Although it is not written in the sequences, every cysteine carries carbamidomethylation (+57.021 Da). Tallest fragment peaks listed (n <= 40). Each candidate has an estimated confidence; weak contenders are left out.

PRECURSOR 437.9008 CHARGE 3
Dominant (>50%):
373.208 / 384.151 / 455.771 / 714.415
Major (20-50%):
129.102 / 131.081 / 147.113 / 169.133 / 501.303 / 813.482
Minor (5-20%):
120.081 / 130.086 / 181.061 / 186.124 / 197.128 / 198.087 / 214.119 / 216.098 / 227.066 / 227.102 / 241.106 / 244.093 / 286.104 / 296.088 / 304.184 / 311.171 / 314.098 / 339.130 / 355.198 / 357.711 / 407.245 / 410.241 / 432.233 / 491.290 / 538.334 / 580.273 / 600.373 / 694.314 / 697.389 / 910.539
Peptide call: QDSAPVNVKPEK
ID confidence: near certain, 99%
Modified residues: none
Chemical formula: C56H94N16O20
Calculated monoisotopic mass: 1310.6830 Da
Mass error: -1.9 ppm
Protein match: Transcription initiation factor TFIID subunit 7-like (LOC113504832, A0A7E5WQR1)
Residues: 190-201
Measured neutral mass: 1310.681 Da
Order taken from the database: Q1-D2, P10-E11
Peak assignments: 147.113 is y1, 373.208 is y3, 501.303 is y4, 600.373 is y5, 714.415 is y6, 357.711 is y6 2+, 813.482 is y7, 407.245 is y7 2+, 910.539 is y8, 455.771 is y8 2+, 491.290 is y9 2+, 244.093 is b2, 129.102 is y1-H2O, 130.086 is y1-NH3, 355.198 is y3-H2O, 697.389 is y6-NH3, 227.066 is b2-NH3, 314.098 is b3-NH3, 384.151 is b4-H2O, 580.273 is b6-H2O, 694.314 is b7-H2O, 216.098 is a2, 169.133 is int(PV-CO), 186.124 is int(VN-CO), 197.128 is int(PV), 214.119 is int(VN), 227.102 is int(PE), 311.171 is int(PVN), 410.241 is int(PVNV), 538.334 is int(PVNVK)

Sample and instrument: Sample species: Trichoplusia ni. Sample conditions: strain: High Five cells; material: purified recombinant human UBR4/KCMF1/CALM1 complex with copurified insect proteins; extract: HisTrap affinity and size-exclusion purification. Digestion protease: trypsin. Mass spectrometer: Orbitrap Exploris 480. Fragmentation method: HCD.